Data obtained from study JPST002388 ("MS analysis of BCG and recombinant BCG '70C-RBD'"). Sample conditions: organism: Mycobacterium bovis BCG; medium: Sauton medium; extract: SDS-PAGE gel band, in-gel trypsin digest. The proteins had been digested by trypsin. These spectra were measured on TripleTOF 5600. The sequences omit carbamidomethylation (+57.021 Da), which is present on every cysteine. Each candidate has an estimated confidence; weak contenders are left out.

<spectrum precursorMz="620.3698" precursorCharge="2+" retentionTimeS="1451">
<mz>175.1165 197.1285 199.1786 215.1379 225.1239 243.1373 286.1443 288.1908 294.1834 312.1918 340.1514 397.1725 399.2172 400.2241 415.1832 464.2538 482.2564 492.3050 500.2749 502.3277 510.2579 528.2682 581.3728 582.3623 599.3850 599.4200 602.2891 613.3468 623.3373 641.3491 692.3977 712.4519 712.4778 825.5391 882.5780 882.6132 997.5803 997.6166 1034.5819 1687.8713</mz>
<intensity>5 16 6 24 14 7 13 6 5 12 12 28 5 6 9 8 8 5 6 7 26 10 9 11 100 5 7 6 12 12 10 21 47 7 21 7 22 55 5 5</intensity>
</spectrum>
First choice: EIDGLLPTLIR [0.99]
Modified residues: none | Error: +1.3 ppm | Explained intensity: 72% | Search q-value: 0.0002 | Observed mass: 1238.725 Da | Order not fixed by the main ion series: E1-I2, T8-I10
Identified fragments:
- y1, 175.1165
- a2, 215.1379
- b2-H2O, 225.1239
- b2, 243.1373
- internal LPT-H2O, 294.1834
- internal LPT, 312.1918
- b3-H2O, 340.1514
- b4-H2O, 397.1725
- b4, 415.1832
- a5, 500.2749
- y4, 502.3277
- b5-H2O, 510.2579
- b5, 528.2682
- y5-H2O, 581.3728
- y5-NH3, 582.3623
- y5, 599.3850
- b6-H2O, 623.3373
- b6, 641.3491
- y6, 712.4778
- y8, 882.5780
- y9, 997.6166